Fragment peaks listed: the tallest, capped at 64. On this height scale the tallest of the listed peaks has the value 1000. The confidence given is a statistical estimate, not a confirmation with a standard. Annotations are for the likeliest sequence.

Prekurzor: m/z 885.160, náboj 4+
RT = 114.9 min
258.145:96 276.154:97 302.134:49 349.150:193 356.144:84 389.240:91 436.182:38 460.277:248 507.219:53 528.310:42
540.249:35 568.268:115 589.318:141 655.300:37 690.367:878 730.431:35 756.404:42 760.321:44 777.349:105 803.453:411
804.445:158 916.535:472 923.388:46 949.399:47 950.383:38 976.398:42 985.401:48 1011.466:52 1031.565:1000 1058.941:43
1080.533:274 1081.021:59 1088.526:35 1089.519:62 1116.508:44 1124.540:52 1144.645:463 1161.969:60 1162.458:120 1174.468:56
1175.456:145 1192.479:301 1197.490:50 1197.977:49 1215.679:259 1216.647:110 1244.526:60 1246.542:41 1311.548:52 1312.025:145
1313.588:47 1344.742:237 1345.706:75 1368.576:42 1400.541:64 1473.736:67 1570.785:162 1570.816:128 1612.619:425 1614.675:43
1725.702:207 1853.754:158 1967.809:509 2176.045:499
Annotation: 1031.565 = y(9), 690.367 = y(6), 1967.809 = b(20), 2176.045 = y(19), 916.535 = y(8), 1144.645 = y(10), 1612.619 = b(17), 803.453 = y(7), 1192.479 = b(13), 1215.679 = y(11), 460.277 = y(4), 1344.742 = y(12), 1725.702 = b(18), 349.150 = b(3), 1853.754 = b(19), 1175.456 = b(13)-NH3, 589.318 = y(5), 1570.816 = y(14), 777.349 = b(8), 276.154 = y(2), 258.145 = y(2)-H2O, 389.240 = y(3), 356.144 = int(PEE), 1174.468 = b(13)-H2O, 507.219 = b(5), 302.134 = int(TEA), 949.399 = b(10), 760.321 = b(8)-NH3, 436.182 = b(4), 1088.526 = y(19)++
Proposed sequence: YGQSAGNVGDEGGVAPDIQNPEEALDLITEAIEK + a calcium ion in place of two protons (+37.947 Da) (site open)
How sure: fairly confident, 90%
Lower-ranked matches: -
Taxon: Sordaria macrospora

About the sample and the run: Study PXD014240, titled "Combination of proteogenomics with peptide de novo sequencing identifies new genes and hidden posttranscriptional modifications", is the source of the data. The biological material was derived from Sordaria macrospora. Conditions of this sample: strain: R19027 (wild type); genotype: wild type; genome: PRJNA391581; material: mycelium; time: 7 days; medium: BMM liquid medium; method: trypsin digestion, pH 8. Protease: trypsin.